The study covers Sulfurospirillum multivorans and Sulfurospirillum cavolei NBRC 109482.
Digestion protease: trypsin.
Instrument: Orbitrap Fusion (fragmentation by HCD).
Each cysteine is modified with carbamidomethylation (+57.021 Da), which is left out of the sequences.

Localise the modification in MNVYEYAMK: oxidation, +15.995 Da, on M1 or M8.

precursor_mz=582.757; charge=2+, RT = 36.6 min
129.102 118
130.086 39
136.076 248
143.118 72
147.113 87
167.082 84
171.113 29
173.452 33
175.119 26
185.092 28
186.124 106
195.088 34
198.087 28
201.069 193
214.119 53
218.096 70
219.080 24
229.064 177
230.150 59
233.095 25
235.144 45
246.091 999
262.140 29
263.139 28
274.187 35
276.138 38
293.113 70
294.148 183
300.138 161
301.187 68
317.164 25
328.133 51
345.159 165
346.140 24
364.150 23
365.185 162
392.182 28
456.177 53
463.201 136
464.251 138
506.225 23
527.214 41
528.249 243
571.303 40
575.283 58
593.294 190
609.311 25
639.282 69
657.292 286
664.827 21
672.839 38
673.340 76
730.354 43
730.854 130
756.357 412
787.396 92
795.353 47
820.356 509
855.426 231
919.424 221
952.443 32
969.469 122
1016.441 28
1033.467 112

The modification lies on M8, hence MNVYEYAM[Oxidation]K. Localization to M8 is in line with b2 at 246.091, y5 at 657.292 and y6 at 820.356; localization to M1 is not.

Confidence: 0.99
Fragment annotation: 129.102: y1-H2O; 130.086: y1-NH3; 136.076: Y immonium; 147.113: y1; 186.124: internal NV-CO; 214.119: internal NV; 218.096: a2; 219.080: internal AM[Oxidation]; 229.064: b2-NH3; 230.150: y2-CH4SO; 235.144: internal VY-CO; 246.091: b2; 263.139: internal VY; 276.138: y2-H2O; 293.113: internal YE; 294.148: y2; 301.187: y3-CH4SO; 317.164: a3; 328.133: b3-NH3; 345.159: b3; 346.140: internal EYA-H2O; 364.150: internal EYA; 365.185: y3; 392.182: internal VYE; 456.177: internal YEY; 464.251: y4-CH4SO; 506.225: internal NVYE; 527.214: internal YEYA; 528.249: y4; 593.294: y5-CH4SO; 639.282: y5-H2O; 657.292: y5; 756.357: y6-CH4SO; 820.356: y6; 855.426: y7-CH4SO; 919.424: y7; 969.469: y8-CH4SO; 1016.441: y8-NH3; 1033.467: y8